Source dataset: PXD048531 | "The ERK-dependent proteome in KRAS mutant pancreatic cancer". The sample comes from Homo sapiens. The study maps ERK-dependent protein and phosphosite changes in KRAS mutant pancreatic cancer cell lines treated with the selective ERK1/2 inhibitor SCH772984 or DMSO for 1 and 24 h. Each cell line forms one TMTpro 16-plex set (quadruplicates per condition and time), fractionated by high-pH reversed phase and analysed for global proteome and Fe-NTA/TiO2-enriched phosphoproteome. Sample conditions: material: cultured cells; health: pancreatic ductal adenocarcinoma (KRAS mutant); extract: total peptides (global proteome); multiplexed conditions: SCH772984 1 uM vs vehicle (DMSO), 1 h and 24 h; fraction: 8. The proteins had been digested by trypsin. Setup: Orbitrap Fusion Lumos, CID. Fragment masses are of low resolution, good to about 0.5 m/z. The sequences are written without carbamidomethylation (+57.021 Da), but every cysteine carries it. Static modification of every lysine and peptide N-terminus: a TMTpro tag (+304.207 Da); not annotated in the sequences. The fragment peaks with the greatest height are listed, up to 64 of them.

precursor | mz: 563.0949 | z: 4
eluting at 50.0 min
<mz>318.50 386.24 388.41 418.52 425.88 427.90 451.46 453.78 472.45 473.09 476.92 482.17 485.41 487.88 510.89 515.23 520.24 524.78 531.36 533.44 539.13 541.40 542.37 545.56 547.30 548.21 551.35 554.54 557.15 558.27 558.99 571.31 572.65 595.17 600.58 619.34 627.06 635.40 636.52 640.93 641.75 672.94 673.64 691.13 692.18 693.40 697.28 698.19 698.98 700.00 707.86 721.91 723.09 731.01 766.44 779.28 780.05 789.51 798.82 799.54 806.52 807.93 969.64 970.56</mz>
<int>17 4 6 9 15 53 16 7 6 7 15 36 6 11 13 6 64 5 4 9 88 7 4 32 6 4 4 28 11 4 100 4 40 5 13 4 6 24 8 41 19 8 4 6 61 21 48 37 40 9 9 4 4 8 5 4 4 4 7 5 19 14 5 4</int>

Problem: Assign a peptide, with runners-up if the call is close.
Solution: LKPPVHYNGPSK
Match confidence: 99%

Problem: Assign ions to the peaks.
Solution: {"y1": 451.46, "y3": 635.40, "y3²⁺": 318.50, "y5": 806.52, "y6": 969.64, "y6²⁺": 485.41, "b1": 418.52, "b2²⁺": 425.88, "b5²⁺": 572.65, "b6²⁺": 640.93, "b6³⁺": 427.90, "b7³⁺": 482.17, "b8³⁺": 520.24, "b9²⁺": 807.93, "b9³⁺": 539.13, "b11³⁺": 600.58, "y5-NH3": 789.51, "precursor-H2O⁴⁺": 558.99, "y3 isotope": 636.52}

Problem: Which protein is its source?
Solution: Double-stranded RNA-specific adenosine deaminase (ADAR, P55265), residues 432 to 443.

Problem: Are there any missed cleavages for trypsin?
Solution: Missed sites: 0.

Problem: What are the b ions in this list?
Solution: b1, b2, b5, b6, b7, b8, b9 and b11.

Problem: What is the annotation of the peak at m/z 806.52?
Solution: The signal at m/z 806.52 is annotated y5: the last 5 residues (NGPSK), charge 1+.